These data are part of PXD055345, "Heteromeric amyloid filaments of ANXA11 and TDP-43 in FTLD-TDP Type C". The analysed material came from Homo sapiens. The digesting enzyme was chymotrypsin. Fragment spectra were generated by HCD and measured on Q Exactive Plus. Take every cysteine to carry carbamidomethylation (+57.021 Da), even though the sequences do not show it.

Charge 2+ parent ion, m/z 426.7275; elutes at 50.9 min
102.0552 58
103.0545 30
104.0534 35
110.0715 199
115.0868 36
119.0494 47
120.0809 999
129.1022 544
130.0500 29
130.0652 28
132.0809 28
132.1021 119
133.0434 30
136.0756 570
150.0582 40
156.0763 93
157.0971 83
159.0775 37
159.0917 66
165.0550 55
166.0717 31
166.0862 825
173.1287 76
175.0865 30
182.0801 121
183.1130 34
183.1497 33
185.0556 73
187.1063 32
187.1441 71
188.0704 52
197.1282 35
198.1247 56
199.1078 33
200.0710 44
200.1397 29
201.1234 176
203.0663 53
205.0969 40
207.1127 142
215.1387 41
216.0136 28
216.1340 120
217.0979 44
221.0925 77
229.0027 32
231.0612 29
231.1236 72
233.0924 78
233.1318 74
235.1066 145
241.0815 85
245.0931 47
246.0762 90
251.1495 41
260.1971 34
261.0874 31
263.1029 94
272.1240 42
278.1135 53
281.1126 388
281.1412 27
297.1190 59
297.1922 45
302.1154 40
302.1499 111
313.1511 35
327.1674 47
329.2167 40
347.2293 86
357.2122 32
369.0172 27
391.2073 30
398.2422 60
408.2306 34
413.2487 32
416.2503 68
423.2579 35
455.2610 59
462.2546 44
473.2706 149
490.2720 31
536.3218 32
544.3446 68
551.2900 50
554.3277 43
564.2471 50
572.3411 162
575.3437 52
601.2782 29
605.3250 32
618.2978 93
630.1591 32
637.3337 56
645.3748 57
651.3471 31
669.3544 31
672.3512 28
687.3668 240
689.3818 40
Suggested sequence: KSTVGVDF, 98%
Mods: none
Elemental formula: C38H61N9O13
Backbone bonds with an ion: 5 of 7
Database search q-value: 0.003
Residues whose order the peaks leave open: K1-S2, T3-V4
Fragment ions: 120.08 (Imm-F) | 166.09 (y1) | 198.12 (b2-H2O) | 199.11 (b2-NH3) | 216.13 (b2) | 263.10 (y2-H2O) | 272.12 (internal-GVD) | 281.11 (y2) | 357.21 (internal-TVGV) | 398.24 (b4-H2O) | 416.25 (b4) | 455.26 (b5-H2O) | 473.27 (b5) | 544.34 (a6) | 554.33 (b6-H2O) | 572.34 (b6) | 669.35 (b7-H2O) | 687.37 (b7)